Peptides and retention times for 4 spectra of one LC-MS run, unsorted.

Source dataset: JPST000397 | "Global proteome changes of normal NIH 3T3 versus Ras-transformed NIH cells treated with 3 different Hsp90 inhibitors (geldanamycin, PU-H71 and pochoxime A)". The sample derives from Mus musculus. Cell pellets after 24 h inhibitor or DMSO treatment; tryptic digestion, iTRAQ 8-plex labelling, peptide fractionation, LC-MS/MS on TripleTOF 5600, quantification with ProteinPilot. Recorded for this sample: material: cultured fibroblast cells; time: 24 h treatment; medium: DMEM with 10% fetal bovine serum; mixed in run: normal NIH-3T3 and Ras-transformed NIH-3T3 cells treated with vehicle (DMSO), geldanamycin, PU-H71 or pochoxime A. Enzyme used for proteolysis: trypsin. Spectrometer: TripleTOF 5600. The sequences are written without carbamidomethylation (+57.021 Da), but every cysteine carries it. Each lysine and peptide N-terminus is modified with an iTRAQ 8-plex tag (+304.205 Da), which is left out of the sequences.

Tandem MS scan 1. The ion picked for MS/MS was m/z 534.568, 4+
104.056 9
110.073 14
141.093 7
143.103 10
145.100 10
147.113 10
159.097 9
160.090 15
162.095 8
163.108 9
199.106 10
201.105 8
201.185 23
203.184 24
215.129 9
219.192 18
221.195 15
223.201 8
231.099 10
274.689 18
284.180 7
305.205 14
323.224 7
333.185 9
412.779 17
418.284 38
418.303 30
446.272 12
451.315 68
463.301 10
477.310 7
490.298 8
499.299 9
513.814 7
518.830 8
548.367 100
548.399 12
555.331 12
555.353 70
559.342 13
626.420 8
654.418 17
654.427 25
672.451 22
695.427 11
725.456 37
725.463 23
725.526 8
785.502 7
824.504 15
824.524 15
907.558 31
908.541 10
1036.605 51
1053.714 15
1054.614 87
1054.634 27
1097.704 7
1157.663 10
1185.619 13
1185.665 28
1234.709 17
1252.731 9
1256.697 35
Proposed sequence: IHVAVTEMAALFPK, 0.99
Ion assignments:
548.367  y(2)+
1054.614  b(7)+
555.353  b(2)+
451.315  y(1)+
1036.605  b(7)-H2O+
1256.697  b(9)+
907.558  b(6)-H2O+
418.303  b(1)+
1185.665  b(8)+
654.427  b(3)+
725.463  b(4)+
274.689  y(2)++
824.524  b(5)+
110.073  imm H
695.427  y(3)+
463.301  b(6)++
231.099  int TE
1157.663  a(8)+
104.056  imm M
626.420  a(3)+
Eluted at 41.9 min

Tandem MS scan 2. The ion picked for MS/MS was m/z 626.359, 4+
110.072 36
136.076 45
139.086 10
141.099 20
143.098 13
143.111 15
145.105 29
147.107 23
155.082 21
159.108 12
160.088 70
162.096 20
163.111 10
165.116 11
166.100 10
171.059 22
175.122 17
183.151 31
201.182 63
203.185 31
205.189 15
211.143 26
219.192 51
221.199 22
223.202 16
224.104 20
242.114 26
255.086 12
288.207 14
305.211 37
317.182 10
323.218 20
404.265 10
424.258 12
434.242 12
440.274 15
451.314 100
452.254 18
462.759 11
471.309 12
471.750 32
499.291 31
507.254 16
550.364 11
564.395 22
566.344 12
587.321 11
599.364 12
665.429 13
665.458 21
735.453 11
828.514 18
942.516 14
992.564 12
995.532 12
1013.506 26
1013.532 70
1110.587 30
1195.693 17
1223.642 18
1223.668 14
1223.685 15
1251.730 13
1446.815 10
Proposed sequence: GHVTQDAPIPGSPLYTIK, 0.99
Ion assignments:
451.314  y(1)+
1013.532  b(7)+
136.076  imm Y
305.211  intact tag
110.072  imm H
471.750  b(6)++
499.291  b(2)+
1110.587  b(8)+
242.114  int PGS
564.395  y(2)+
665.458  y(3)+
224.104  int PGS-H2O
828.514  y(4)+
1223.668  b(9)+
471.309  y(5)++
995.532  b(7)-H2O+
Eluted at 26.9 min

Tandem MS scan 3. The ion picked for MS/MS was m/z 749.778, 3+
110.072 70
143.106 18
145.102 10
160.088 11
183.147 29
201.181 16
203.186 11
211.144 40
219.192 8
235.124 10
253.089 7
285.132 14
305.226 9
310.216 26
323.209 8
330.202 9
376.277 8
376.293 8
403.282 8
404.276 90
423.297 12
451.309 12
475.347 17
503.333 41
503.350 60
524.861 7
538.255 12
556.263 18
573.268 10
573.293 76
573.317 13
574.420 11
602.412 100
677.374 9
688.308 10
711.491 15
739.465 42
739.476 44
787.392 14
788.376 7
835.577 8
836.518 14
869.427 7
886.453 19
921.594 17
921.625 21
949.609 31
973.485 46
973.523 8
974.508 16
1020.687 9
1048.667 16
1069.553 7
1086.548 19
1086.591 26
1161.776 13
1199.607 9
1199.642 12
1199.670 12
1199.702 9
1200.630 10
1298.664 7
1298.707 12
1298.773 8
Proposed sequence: VVVHPLVLLSVVDHFNR, 0.99
Ion assignments:
602.412  b(3)+
404.276  b(1)+
573.293  y(4)+
110.072  imm H
503.350  b(2)+
973.485  y(8)+
739.476  b(4)+
211.144  int PL
949.609  b(6)+
183.147  int PL-CO
1086.548  y(9)+
886.453  y(7)+
556.263  y(4)-NH3+
475.347  a(2)+
1048.667  b(7)+
285.132  int HF
836.518  b(5)+
787.392  y(6)+
1161.776  b(8)+
1298.707  y(11)+
1199.642  y(10)+
423.297  int PLVL
574.420  a(3)+
688.308  y(5)+
376.293  a(1)+
1069.553  y(9)-NH3+
869.427  y(7)-NH3+
253.089  int DH
Eluted at 42.6 min

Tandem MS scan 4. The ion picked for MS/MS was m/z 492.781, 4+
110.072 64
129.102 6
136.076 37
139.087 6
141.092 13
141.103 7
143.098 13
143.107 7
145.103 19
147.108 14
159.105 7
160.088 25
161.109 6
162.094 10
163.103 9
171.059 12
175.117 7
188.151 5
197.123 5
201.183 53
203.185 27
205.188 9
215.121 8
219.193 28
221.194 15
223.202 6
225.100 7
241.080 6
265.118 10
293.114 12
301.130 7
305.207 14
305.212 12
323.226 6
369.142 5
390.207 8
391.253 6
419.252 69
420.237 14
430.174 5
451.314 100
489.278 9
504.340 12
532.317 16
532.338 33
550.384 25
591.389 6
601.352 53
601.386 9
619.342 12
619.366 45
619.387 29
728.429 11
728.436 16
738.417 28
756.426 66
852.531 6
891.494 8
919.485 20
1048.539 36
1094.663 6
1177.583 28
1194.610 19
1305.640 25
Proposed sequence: NISHYEEQLVK, 0.99
Ion assignments:
451.314  y(1)+
419.252  b(1)+
756.426  b(4)+
110.072  imm H
601.352  b(3)-H2O+
619.366  b(3)+
136.076  imm Y
1048.539  b(6)+
532.338  b(2)+
738.417  b(4)-H2O+
1177.583  b(7)+
550.384  y(2)+
1305.640  b(8)+
919.485  b(5)+
293.114  int YE
305.212  intact tag
504.340  a(2)+
728.429  a(4)+
265.118  int YE-CO
891.494  a(5)+
301.130  int HY
391.253  a(1)+
Eluted at 23.2 min